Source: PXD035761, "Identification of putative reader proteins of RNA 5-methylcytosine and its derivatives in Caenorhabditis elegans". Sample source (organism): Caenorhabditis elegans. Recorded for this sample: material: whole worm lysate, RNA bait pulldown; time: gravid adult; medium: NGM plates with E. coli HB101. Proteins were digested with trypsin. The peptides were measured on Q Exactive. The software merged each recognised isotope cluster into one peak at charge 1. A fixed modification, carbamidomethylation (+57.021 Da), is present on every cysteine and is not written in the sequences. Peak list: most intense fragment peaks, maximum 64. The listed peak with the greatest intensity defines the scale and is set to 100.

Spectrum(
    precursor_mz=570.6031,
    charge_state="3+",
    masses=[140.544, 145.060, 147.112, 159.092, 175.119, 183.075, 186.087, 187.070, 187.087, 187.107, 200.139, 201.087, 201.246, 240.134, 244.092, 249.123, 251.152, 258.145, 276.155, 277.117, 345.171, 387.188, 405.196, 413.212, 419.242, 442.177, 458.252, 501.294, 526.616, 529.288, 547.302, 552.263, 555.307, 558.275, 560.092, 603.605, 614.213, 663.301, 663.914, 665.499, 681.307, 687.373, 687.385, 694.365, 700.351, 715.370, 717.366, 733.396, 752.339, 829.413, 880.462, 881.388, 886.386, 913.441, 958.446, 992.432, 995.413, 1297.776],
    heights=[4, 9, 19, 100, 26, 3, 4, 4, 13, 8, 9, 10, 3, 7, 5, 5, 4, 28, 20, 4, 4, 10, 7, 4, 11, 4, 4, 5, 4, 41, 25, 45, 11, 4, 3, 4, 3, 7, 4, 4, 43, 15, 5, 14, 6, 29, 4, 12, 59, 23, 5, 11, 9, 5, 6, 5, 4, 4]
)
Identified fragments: y1 at 147.112, y2 at 276.155, y3 at 405.196, y4 at 552.263, y5 at 681.307, y6 at 752.339, y7 at 881.388, y8 at 995.413, b3 at 345.171, b4 at 458.252, b5 at 529.288, b6 at 715.370, b7 at 829.413, b8 at 958.446, y2-H2O at 258.145, y3-H2O at 387.188, y5-H2O at 663.301, a5 at 501.294, a6 at 687.373, int(EA-H2O) at 183.075, int(EA) at 201.087, int(NE) at 244.092, int(EF-CO) at 249.123, int(EF) at 277.117, imm(W) at 159.092
Plausible peptides:
- GMRIAWNEAEFEEK (confidence 0.99)
Modifications: none
Error: -0.3 ppm
Explained intensity: 68%
Organism: Caenorhabditis elegans